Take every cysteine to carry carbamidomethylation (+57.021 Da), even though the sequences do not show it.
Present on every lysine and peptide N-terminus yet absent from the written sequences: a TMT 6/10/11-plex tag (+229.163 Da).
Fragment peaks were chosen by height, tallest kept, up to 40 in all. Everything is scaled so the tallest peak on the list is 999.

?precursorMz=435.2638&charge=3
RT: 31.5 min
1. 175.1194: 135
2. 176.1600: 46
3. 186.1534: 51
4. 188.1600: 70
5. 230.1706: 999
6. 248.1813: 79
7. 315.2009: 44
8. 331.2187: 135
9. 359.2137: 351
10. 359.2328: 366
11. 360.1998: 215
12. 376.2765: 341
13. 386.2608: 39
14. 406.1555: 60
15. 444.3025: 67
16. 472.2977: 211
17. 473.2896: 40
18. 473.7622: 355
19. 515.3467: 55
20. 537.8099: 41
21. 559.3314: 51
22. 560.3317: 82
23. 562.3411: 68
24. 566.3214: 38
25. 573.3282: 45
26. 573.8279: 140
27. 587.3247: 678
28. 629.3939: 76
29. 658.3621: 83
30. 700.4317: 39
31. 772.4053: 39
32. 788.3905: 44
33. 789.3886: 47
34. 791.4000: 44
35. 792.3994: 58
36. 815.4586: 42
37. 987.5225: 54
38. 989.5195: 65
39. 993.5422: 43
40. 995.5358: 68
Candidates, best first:
1. ELDANRK | firm, 99%
Modified residues: only the fixed ones | Calculated mass: 1302.7661 Da | Matched intensity: 66% | Backbone bonds with an ion: 6 of 6 | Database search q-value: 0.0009 | Organism: Mus musculus | Observed mass: 1302.770 Da
Peak annotations: 230.1706 -> whole tag, 315.2009 -> y3-NH3^2+, 331.2187 -> a1, 359.2137 -> b1, 359.2328 -> y4^2+, 376.2765 -> y1, 444.3025 -> a2, 472.2977 -> b2, 473.2896 -> y6^2+, 515.3467 -> y2-NH3, 559.3314 -> a3, 587.3247 -> b3, 629.3939 -> y3-NH3, 658.3621 -> b4, 700.4317 -> y4-NH3, 772.4053 -> b5, 815.4586 -> y5-NH3

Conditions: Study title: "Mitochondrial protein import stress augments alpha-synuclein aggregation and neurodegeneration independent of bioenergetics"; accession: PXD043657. Taxon: Mus musculus. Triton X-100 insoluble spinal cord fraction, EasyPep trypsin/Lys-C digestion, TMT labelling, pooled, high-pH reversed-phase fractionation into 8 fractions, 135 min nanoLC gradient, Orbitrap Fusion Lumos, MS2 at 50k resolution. The sample: material: spinal cord, Triton X-100 insoluble fraction; extract: 0.5% Triton X-100 insoluble fraction. Cleaved with trypsin. The mass spectrometer used for acquisition was Orbitrap Fusion Lumos.